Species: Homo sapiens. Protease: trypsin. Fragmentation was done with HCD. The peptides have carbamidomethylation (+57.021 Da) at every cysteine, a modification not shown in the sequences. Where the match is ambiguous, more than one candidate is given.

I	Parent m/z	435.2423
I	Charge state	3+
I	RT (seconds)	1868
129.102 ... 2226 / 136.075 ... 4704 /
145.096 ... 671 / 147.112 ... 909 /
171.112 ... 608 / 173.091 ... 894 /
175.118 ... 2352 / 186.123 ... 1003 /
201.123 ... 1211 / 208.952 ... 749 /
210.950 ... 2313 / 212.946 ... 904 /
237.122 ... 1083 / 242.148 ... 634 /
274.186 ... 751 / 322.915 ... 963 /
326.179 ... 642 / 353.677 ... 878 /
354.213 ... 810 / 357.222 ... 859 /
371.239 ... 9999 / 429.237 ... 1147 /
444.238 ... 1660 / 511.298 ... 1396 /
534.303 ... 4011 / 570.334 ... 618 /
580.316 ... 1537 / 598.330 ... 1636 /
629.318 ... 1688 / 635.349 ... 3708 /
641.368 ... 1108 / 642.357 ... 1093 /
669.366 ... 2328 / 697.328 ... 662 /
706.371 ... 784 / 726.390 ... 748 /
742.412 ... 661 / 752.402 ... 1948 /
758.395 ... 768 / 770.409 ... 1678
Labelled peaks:
175.118 y1
274.186 y2
371.239 y3
186.123 y3^2
534.303 y4
635.349 y5
357.222 b3
511.298 b5
598.330 b6
669.366 b7
770.409 b8
354.213 y3-NH3
580.316 b6-H2O
326.179 b7-H2O^2
752.402 b8-H2O
570.334 a6
641.368 a7
742.412 a8
429.237 precursor-H2O^3
145.096 int(AT-CO)
173.091 int(AT)
136.075 Imm-Y
Candidate: SRLPGSATYPVR - very strong
Modified residues: none; Calculated monoisotopic mass: 1302.7044 Da; Bonds covered: 8 of 11; Residues whose order the peaks leave open: S1-L3, P4-G5